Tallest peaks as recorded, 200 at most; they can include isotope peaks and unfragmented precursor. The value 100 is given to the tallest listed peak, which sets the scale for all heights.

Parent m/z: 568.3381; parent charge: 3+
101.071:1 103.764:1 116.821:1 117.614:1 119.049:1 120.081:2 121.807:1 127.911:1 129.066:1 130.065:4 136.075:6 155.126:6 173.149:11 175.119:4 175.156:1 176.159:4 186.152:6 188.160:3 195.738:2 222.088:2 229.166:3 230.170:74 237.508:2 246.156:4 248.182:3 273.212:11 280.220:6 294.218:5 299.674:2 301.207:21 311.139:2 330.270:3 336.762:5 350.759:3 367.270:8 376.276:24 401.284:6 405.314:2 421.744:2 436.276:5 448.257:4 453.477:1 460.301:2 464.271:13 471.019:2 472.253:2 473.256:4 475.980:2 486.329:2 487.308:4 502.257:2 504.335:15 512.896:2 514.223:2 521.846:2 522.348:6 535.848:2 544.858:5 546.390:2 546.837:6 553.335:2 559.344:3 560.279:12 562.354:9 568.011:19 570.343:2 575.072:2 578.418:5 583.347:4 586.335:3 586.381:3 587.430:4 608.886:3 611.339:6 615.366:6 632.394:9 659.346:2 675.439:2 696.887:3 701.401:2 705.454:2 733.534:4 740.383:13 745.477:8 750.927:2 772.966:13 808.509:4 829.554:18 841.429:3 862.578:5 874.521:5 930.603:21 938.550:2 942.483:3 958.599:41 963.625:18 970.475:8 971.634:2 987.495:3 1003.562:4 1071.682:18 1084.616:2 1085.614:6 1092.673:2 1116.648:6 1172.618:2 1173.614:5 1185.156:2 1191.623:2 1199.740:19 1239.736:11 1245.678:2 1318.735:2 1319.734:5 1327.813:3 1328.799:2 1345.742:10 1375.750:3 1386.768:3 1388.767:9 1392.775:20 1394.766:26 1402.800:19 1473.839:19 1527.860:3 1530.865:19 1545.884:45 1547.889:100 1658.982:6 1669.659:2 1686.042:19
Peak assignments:
376.276  y1
733.534  y2
367.270  y2²⁺
862.578  y3
963.625  y4
1092.673  y5
546.837  y5²⁺
1239.736  y6
1402.800  y7
301.207  b1
464.271  b2
611.339  b3
740.383  b4
841.429  b5
970.475  b6
273.212  a1
436.276  a2
583.347  a3
942.483  a6
120.081  F immonium
136.075  Y immonium
230.170  intact tag
Peptide call: (tmt)-AYFETEK(tmt)K(tmt) [high]
Modified residues: a TMT 6/10/11-plex tag on the N-terminus, a TMT 6/10/11-plex tag on K7 and a TMT 6/10/11-plex tag on K8 | Chemical formula: C71[13C]12H130N13[15N]3O21 | Theoretical neutral mass: 1701.9910 Da | Neutral mass: 1701.992 Da | Residues whose order the peaks leave open: none

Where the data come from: The sample was obtained from Canis lupus familiaris. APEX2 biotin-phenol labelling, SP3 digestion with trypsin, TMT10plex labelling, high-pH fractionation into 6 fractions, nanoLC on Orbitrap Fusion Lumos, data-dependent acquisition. Conditions of this sample: strain: MDCK-II. Proteins were subjected to digestion with trypsin. Acquisition instrument: Orbitrap Fusion Lumos.